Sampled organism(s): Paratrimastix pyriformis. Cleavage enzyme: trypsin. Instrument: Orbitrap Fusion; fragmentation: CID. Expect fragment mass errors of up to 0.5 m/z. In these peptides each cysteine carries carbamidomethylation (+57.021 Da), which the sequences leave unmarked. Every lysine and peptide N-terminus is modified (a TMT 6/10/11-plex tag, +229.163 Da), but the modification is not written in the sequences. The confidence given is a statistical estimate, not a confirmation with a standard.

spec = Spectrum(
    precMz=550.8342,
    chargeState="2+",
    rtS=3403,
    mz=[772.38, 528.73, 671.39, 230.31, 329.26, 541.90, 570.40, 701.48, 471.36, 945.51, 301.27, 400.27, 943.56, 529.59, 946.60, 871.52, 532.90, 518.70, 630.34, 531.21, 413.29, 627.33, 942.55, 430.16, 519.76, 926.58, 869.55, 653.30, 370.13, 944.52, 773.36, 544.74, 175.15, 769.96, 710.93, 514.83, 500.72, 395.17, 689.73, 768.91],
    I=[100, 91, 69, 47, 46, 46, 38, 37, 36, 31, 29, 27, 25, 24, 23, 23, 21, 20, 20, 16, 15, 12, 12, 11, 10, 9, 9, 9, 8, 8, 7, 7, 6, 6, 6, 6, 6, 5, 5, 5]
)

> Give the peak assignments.
y1 175.15, a1 301.27, b1 329.26, b2 400.27, y4-NH3 413.29, y4 430.16, b3 471.36, y5 531.21, parent-H2O^2 541.90, b4 570.40, y6 630.34, b5 671.39, y7 701.48, y8 772.38, y8 isotope 773.36, b7 869.55, b8 926.58

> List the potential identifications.
VAAVTPTGR (prob. 99%)

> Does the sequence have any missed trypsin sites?
None.

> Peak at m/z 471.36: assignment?
m/z 471.36 corresponds to b3, i.e. the first 3 residues (VAA), charge 1+.

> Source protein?
Uncharacterized protein (PAPYR_3268, A0ABQ8UTD4), residues 1201 to 1209.